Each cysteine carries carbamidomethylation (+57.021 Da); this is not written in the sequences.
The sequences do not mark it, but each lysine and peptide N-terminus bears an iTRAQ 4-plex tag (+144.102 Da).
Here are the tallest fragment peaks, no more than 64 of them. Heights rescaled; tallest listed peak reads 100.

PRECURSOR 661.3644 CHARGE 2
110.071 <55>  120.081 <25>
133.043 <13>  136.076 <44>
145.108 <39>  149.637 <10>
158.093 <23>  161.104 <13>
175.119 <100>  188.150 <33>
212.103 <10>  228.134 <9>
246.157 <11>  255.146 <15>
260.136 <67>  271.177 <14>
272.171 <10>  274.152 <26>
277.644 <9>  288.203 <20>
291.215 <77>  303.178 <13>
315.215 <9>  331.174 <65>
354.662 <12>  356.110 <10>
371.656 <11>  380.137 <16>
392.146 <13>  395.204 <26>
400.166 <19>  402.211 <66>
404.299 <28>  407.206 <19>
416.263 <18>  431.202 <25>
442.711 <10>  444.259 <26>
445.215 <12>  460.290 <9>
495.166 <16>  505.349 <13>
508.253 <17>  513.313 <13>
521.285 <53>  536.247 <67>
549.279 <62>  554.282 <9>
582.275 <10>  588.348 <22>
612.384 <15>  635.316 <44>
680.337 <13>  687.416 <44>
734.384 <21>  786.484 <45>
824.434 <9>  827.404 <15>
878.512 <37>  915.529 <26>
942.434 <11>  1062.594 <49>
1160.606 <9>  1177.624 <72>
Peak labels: 120.081 imm F; 145.108 intact tag; 158.093 y1-NH3; 175.119 y1; 260.136 b1; 271.177 y2-NH3; 288.203 y2; 407.206 b2; 460.290 y4; 508.253 a3; 536.247 b3; 588.348 y5; 635.316 b4; 687.416 y6; 734.384 b5; 786.484 y7; 915.529 y8; 1062.594 y9
Hits:
1) DFEVVQTALR | very high, 99%
Calculated mass: 1320.7160 Da
Error: -1.3 ppm
Matched intensity: 38%
Backbone bonds with an ion: 8 of 9
From protein: Integrator complex subunit 1 (Ints1, Q6P4S8)
Position in protein: 2138-2147

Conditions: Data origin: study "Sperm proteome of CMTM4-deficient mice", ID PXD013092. The biological material was derived from Mus musculus. Sample conditions: material: sperm; itraq mix: Cmtm4 knockout and wild type. Proteins were digested with trypsin. Run on Q Exactive.